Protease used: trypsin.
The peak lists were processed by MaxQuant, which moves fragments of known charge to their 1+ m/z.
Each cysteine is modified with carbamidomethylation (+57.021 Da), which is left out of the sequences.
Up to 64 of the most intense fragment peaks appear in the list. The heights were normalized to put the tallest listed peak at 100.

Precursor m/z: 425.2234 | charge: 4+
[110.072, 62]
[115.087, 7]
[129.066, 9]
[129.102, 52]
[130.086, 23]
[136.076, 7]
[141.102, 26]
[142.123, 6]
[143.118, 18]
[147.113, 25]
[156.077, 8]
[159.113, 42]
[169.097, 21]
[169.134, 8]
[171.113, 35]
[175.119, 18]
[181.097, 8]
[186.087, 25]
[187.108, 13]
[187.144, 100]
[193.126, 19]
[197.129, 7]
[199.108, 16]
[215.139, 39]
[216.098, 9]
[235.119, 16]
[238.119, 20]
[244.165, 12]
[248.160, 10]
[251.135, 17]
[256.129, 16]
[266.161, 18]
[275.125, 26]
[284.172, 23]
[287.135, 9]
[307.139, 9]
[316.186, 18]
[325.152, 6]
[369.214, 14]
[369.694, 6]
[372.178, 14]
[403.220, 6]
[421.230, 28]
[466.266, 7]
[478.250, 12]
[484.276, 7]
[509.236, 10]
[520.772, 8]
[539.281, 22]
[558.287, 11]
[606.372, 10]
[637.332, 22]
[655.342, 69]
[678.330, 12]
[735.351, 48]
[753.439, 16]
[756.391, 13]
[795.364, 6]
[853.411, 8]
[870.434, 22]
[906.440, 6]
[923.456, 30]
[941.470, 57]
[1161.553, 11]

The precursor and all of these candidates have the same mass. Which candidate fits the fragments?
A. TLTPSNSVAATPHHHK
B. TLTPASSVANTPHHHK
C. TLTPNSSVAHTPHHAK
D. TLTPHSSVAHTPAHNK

Choose B, TLTPASSVANTPHHHK. Ion matches (b and y): 8 for A, 12 for B, 3 for C and 4 for D.

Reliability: 99%
Peak identities:
147.113: y1
284.172: y2
421.230: y3
558.287: y4
655.342: y5
756.391: y6
870.434: y7
941.470: y8
520.772: y9^2
215.139: b2
316.186: b3
484.276: b5
129.102: y1-H2O
130.086: y1-NH3
266.161: y2-H2O
403.220: y3-H2O
369.694: y6-H2O^2
853.411: y7-NH3
923.456: y8-H2O
197.129: b2-H2O
466.266: b5-H2O
187.144: a2
141.102: int(PA-CO)
143.118: int(VA-CO)
159.113: int(SV-CO)
169.097: int(PA)
171.113: int(VA)
181.097: int(TP-H2O)
186.087: int(AN)
187.108: int(SV)
199.108: int(TP)
216.098: int(NT)
235.119: int(PH)
238.119: int(PAS-H2O)
256.129: int(PAS)
275.125: int(HH)
287.135: int(ANT)
372.178: int(PHH)
509.236: int(PHHH)
110.072: imm. H